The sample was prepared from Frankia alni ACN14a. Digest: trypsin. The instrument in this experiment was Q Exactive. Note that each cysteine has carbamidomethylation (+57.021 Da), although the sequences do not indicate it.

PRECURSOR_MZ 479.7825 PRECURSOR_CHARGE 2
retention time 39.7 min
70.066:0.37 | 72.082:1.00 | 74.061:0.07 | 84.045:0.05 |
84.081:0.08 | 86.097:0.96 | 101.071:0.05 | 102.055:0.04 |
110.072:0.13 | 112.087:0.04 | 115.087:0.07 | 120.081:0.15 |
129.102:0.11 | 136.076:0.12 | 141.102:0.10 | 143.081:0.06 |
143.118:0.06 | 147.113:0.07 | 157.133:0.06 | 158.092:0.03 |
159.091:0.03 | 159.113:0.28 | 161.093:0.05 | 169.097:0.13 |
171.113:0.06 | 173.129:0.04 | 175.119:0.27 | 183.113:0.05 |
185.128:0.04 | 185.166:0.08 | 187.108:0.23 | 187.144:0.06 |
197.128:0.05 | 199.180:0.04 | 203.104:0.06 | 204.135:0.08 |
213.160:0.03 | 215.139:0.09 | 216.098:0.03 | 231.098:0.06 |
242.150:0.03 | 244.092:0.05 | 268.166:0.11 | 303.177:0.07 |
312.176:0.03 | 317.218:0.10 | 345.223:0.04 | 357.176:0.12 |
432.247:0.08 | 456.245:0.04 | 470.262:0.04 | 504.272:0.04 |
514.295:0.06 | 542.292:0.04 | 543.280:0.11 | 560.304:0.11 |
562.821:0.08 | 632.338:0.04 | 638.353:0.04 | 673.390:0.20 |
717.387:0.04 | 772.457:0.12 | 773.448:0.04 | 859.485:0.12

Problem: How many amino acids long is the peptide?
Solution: 9 residues long.

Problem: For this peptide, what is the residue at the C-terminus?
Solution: Lysine, symbol K.

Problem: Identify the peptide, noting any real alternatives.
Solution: VSVLQDIGK
Confidence in the match: 0.99

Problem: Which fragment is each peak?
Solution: 72.082 is imm(V), 84.045 is imm(Q-NH3), 84.081 is imm(K-NH3), 86.097 is imm(L/I), 101.071 is imm(Q), 129.102 is y1-H2O, 143.118 is int IG-CO, 147.113 is y1, 159.113 is a2, 169.097 is b2-H2O, 171.113 is int IG, 185.166 is int VL-CO, 187.108 is b2, 204.135 is y2, 213.160 is int VL, 216.098 is int QD-CO, 242.150 is int LQ, 244.092 is int QD, 268.166 is b3-H2O, 317.218 is y3, 357.176 is int LQD, 432.247 is y4, 456.245 is int VLQD, 470.262 is int LQDI, 542.292 is y5-H2O, 543.280 is y5-NH3, 560.304 is y5, 673.390 is y6, 772.457 is y7, 859.485 is y8

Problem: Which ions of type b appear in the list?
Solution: b2.

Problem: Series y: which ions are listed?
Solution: y1, y2, y3, y4, y5, y6, y7 and y8.